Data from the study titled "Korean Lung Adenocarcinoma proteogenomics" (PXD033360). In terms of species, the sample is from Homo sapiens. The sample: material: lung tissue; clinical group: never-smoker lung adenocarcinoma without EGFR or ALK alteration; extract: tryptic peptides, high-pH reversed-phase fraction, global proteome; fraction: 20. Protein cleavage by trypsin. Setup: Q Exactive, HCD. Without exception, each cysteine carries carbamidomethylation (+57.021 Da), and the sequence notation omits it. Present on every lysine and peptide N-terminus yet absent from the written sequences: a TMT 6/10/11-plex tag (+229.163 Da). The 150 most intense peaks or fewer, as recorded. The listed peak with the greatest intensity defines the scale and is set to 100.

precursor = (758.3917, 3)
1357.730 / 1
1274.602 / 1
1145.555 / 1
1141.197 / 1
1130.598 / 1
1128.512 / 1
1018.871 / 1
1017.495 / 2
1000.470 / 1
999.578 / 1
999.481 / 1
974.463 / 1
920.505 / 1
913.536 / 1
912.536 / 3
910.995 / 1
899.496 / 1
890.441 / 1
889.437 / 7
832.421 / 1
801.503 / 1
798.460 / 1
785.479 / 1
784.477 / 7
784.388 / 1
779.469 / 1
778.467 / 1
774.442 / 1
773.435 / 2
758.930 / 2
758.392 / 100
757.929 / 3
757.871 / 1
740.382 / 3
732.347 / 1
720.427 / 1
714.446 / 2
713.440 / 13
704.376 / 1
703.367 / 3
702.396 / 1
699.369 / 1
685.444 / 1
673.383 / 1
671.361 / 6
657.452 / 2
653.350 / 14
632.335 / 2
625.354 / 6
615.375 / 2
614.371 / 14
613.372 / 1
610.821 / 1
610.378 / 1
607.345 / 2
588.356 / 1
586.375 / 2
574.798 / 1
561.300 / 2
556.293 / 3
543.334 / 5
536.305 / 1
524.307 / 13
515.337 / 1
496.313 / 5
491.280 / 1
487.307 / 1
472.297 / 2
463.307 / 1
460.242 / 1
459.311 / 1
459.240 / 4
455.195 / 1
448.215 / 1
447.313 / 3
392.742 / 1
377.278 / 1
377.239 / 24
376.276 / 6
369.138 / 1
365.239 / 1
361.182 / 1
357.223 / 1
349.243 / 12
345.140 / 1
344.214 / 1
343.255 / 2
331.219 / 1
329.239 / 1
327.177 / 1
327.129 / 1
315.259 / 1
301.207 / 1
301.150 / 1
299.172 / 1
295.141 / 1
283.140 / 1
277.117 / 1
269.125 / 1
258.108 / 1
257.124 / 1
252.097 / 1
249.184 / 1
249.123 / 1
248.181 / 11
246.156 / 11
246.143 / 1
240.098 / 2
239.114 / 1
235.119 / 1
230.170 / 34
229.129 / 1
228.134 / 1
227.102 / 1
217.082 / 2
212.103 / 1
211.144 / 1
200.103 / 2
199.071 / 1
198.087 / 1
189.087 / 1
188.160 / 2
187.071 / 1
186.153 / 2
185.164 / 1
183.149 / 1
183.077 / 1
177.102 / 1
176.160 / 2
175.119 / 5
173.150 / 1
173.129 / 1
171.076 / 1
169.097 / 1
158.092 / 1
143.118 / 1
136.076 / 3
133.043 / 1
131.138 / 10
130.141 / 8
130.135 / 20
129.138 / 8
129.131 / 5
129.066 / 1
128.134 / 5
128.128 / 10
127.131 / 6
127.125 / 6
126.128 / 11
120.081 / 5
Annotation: 126.128 -> reporter | 127.125 -> reporter | 127.131 -> reporter | 128.128 -> reporter | 128.134 -> reporter | 129.131 -> reporter | 129.138 -> reporter | 130.135 -> reporter | 130.141 -> reporter | 131.138 -> reporter | 158.092 -> y1-NH3 | 175.119 -> y1 | 229.129 -> y2-NH3 | 230.170 -> whole tag | 240.098 -> internal GEA-H2O | 246.156 -> y2 | 258.108 -> internal GEA | 299.172 -> internal VAQ | 315.259 -> a1 | 327.129 -> internal QSE-H2O | 343.255 -> b1 | 345.140 -> internal QSE | 361.182 -> y3 | 448.215 -> y4 | 472.297 -> b2 | 515.337 -> a3 | 543.334 -> b3 | 561.300 -> y5 | 586.375 -> a4 | 614.371 -> b4 | 615.375 -> b4+i | 632.335 -> y6 | 685.444 -> a5 | 703.367 -> y7 | 704.376 -> y7+i | 713.440 -> b5 | 714.446 -> b5+i | 758.392 -> precursor³⁺ | 784.477 -> b6 | 785.479 -> b6+i | 832.421 -> y8 | 889.437 -> y9 | 890.441 -> y9+i | 912.536 -> b7 | 913.536 -> b7+i | 999.481 -> y10-H2O | 1000.470 -> y10-NH3 | 1017.495 -> y10 | 1145.555 -> y11 | 1274.602 -> y12
Sequence: LEAAVAQSEQQGEAALSDAR - 0.99
PTMs: only the fixed ones
Chemical formula: C91[13C]4H158N27[15N]O36
Precursor error: +1.5 ppm
Matched intensity: 63%
Backbone bonds with an ion: 19 of 19